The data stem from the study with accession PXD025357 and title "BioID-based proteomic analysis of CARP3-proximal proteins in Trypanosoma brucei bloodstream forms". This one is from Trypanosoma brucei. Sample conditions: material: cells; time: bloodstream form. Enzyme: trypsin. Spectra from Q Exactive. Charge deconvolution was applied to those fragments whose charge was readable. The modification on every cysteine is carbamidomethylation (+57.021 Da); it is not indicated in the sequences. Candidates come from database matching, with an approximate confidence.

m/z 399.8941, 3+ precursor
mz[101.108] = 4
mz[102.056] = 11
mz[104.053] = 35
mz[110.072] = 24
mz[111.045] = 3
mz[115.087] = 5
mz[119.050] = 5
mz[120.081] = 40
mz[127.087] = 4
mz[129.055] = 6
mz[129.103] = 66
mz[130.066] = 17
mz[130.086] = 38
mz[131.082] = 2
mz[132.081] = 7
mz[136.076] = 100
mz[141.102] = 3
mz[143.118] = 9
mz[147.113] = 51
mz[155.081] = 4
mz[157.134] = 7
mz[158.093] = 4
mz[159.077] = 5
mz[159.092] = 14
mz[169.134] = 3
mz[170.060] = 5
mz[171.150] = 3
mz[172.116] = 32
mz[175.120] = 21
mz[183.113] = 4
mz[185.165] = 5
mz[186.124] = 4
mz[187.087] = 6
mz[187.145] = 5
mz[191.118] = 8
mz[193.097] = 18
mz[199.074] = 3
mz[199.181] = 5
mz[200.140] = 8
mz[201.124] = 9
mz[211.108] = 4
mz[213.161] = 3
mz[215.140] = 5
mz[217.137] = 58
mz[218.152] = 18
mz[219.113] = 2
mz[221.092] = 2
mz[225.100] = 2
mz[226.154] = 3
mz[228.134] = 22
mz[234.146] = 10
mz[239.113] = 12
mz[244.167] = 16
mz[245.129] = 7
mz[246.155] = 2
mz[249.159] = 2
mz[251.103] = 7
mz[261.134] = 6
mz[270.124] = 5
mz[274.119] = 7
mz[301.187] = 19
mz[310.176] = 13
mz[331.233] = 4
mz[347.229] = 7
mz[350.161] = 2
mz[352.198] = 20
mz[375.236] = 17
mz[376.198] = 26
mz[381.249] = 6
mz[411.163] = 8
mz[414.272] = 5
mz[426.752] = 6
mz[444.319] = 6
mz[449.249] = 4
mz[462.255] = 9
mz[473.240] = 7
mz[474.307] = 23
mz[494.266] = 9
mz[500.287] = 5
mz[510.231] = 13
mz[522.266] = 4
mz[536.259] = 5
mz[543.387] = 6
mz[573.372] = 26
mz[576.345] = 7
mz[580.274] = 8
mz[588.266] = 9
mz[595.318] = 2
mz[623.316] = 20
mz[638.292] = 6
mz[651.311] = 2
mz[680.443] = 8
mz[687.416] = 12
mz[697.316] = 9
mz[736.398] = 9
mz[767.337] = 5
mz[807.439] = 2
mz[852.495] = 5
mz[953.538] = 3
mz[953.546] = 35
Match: MITGDHVLIAK
Certainty: 99%
Lower-ranked matches: none
Modifications: none
Calculated monoisotopic mass: 1196.6587 Da
Mass error: +1.5 ppm
Bond coverage: 8 of 10
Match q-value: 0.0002
Observed mass: 1196.660 Da
Peak identities: {"y1": 147.113, "y2": 218.152, "y3": 331.233, "y4": 444.319, "y5": 543.387, "y6": 680.443, "y8": 852.495, "y8++": 426.752, "y9": 953.538, "b2": 245.129, "y1-H2O": 129.103, "y1-NH3": 130.086, "y2-H2O": 200.140, "y2-NH3": 201.124, "a2": 217.137, "internal TGDH": 411.163, "K immonium": 101.108, "M immonium": 104.053, "H immonium": 110.072}